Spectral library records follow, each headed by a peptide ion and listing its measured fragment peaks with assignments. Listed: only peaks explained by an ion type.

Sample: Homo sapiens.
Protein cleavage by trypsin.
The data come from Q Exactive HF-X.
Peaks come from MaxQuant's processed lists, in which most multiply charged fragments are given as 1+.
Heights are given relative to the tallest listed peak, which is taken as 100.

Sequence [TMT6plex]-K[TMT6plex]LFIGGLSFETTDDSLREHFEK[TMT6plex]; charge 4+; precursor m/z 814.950
110.071	5	imm H
120.081	9	imm F
230.170	30	cleaved tag
376.275	13	y1
505.317	5	y2
559.432	4	a1
587.427	9	b1
652.386	5	y3
672.516	8	a2
700.511	14	b2
789.445	7	y4
819.584	14	a3
847.579	40	b3
932.669	9	a4
960.663	14	b4
1017.685	11	b5
1074.706	26	b6
1159.796	12	a7
1187.790	16	b7
1256.811	6	b8-H2O
1274.704	25	y8
1274.822	17	b8
1389.731	18	y9
1421.890	4	b9
1550.933	9	b10
1605.804	4	y11
1706.852	12	y12
1982.956	6	y14
2069.995	10	y15
2297.124	12	y18
2410.209	5	y19
3256.781	100	prec
Conf.: 99%

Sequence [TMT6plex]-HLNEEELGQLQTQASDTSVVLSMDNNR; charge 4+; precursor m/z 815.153
101.071	16	imm Q
175.119	14	y1
186.087	10	internal GQ
230.114	12	internal QT
230.170	30	cleaved tag
242.150	11	internal QL
367.229	13	b1
403.205	36	y3
480.313	10	b2
518.232	16	y4
576.298	12	b8++
594.357	15	b3
649.272	19	y5
723.399	25	b4
736.304	57	y6
849.388	38	y7
852.442	40	b5
948.457	27	y8
953.489	12	a6
981.484	100	b6
1094.568	37	b7
1151.590	12	b8
1279.648	44	b9
1392.733	20	b10
1520.793	11	b11
Conf.: 99%

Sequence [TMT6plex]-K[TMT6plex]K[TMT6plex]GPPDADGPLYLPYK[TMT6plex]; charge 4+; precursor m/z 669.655
136.076	40	imm Y
230.170	98	cleaved tag
376.276	85	y1
539.339	20	y2
636.392	72	y3
1179.699	97	y8
1310.840	32	b6
1496.905	55	b8
1553.926	100	b9
1650.978	44	b10
1736.069	29	a11
1764.066	36	b11
Conf.: 99%

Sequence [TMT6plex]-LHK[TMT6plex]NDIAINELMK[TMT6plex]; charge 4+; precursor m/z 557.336
102.055	5	imm E
110.071	14	imm H
230.170	22	cleaved tag
343.254	4	b1
376.275	35	y1
507.316	39	y2
620.401	11	y3
951.613	5	b4
1066.641	100	b5
1151.729	12	a6
1179.725	27	b6
1222.768	7	a7
1250.762	54	b7
1335.849	3	a8
1363.845	9	b8
1477.889	15	b9
1589.911	5	b10-NH3
1606.928	9	b10
Conf.: 99%